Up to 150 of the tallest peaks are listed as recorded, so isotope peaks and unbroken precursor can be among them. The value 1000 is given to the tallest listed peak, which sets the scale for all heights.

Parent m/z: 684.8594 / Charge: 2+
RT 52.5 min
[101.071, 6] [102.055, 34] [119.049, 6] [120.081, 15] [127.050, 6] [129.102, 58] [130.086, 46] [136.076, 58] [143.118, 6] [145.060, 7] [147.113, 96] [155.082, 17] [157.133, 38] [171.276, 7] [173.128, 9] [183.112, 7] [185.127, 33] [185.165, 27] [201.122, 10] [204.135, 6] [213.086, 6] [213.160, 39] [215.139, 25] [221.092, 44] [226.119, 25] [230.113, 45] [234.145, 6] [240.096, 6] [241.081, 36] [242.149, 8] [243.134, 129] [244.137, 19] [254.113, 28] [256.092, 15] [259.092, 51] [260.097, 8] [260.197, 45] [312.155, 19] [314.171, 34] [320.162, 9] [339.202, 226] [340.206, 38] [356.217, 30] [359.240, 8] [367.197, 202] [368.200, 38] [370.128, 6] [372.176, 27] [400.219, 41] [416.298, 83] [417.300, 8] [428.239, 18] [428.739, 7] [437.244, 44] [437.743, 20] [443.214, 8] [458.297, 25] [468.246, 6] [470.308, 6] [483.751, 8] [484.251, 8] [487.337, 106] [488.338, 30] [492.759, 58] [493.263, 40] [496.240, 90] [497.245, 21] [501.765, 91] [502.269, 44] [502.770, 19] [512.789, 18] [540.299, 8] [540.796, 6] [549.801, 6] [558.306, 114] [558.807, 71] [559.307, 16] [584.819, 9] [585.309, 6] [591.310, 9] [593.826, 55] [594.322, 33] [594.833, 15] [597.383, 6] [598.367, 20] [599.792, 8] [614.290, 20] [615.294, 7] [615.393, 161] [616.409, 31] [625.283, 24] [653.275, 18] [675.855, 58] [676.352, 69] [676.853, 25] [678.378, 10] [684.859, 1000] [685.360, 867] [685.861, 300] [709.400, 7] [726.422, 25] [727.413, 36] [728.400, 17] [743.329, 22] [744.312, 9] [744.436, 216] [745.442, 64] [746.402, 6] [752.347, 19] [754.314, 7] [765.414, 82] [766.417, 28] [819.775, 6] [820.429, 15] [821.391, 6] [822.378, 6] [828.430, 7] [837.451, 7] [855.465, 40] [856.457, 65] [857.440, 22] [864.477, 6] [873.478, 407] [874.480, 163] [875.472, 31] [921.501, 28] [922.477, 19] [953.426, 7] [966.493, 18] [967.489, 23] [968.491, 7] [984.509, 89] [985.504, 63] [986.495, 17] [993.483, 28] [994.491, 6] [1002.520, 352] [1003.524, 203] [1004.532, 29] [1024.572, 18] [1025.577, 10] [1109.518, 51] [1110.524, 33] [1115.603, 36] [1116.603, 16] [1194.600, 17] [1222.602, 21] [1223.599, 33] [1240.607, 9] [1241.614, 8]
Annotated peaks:
  101.071 imm. Q
  102.055 imm. E
  129.102 y1-H2O+
  130.086 y1-NH3+
  147.113 y1+
  155.082 a2+
  157.133 int. AL-CO
  185.127 int. AL
  215.139 int. LE-CO
  226.119 a3+
  241.081 int. EE-H2O
  243.134 int. LE
  244.137 int. LE isotope
  254.113 b3+
  259.092 int. EE
  260.097 int. EE isotope
  260.197 y2+
  314.171 int. ALE
  339.202 a4+
  340.206 a4+ isotope
  367.197 b4+
  368.200 b4+ isotope
  372.176 int. LEE
  416.298 y3+
  417.300 y3+ isotope
  428.239 y7-H2O++
  428.739 y7-H2O++ isotope
  437.244 y7++
  437.743 y7++ isotope
  443.214 int. ALEE
  468.246 a5+
  470.308 y4-NH3+
  487.337 y4+
  488.338 y4+ isotope
  492.759 y8-H2O++
  493.263 y8-H2O++ isotope
  496.240 b5+
  497.245 b5+ isotope
  501.765 y8++
  502.269 y8++ isotope
  502.770 y8++ 2nd isotope
  558.306 y9++
  558.807 y9++ isotope
  559.307 y9++ 2nd isotope
  584.819 y10-H2O++
  585.309 y10-NH3++
  593.826 y10++
  594.322 y10++ isotope
  598.367 y5-NH3+
  615.393 y5+
  625.283 b6+
  675.855 precursor-H2O++
  676.352 precursor-NH3++
  676.853 precursor-NH3++ isotope
  684.859 precursor++
  685.360 precursor++ isotope
  685.861 precursor++ 2nd isotope
  726.422 y6-H2O+
  727.413 y6-NH3+
  744.436 y6+
  745.442 y6+ isotope
  855.465 y7-H2O+
  856.457 y7-NH3+
  873.478 y7+
  874.480 y7+ isotope
  953.426 b9+
  984.509 y8-H2O+
  985.504 y8-H2O+ isotope
  1002.520 y8+
  1003.524 y8+ isotope
  1004.532 y8+ 2nd isotope
  1109.518 b10+
  1110.524 b10+ isotope
  1115.603 y9+
  1116.603 y9+ isotope
  1222.602 b11+
Interpretation: (pyro)-QAALEEEQARLK, 0.99
Modifications: cyclisation to pyroglutamate on the N-terminus
Chemical formula: C58H97N17O21
Cleavages seen: 10 of 11
Source protein: Phosphatidylinositol-binding clathrin assembly protein (PICALM, Q13492)
Taxon: Homo sapiens

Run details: The sample under study is from Homo sapiens. Conditions of this sample: method: Q Exactive, LC-MS/MS. Digestion of the proteins employed trypsin. Peptides were fragmented with HCD.